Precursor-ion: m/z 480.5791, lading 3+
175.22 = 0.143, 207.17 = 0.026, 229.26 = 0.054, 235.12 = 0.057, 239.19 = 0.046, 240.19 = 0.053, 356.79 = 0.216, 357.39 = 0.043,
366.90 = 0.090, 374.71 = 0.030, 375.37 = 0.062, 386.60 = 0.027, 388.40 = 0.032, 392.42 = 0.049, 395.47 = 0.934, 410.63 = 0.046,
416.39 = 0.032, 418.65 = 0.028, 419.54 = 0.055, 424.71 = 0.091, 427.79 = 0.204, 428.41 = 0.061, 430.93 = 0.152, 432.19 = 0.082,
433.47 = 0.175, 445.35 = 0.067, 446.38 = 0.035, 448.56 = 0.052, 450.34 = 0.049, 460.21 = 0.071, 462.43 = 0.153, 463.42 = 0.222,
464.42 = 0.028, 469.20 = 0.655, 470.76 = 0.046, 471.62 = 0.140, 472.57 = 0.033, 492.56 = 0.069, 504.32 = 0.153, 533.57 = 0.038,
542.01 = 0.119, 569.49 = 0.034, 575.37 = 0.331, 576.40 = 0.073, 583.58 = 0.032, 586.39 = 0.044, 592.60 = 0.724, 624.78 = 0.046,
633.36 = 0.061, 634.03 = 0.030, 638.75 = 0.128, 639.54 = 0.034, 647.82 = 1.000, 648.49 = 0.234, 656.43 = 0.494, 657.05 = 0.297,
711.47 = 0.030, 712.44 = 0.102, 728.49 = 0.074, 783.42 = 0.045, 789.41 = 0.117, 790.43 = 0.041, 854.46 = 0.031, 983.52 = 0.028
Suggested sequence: KQTVEAAHAEAER - 99%
Precursor mass error: -0.7 ppm
Share of listed intensity explained: 55%
Observed mass: 1438.715 Da
Residues the ladder does not order: A11-E12
Peak assignments: 395.47 y11+++; 592.60 y11++; 469.20 b9++; 656.43 y12++; 575.37 y5; 356.79 y6++; 427.79 y8++; 433.47 b8++; 504.32 y4; 175.22 y1; 542.01 y10++; 712.44 y6; 728.49 b7; 576.40 y5 isotope; 375.37 y3; 633.36 b12++; 240.19 b2-NH3; 392.42 y7++; 239.19 b2-H2O; 783.42 y7; 586.39 b5; 854.46 y8; 711.47 b7-NH3; 983.52 y9

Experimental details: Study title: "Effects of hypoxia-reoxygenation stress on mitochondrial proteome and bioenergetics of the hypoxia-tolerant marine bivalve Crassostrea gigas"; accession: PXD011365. The sample derives from Magallana gigas. Sample details: material: gill mitochondria. Enzymatic digestion was performed using trypsin. Fragmentation mode: CID. The fragment scans are low resolution (about ±0.5 m/z).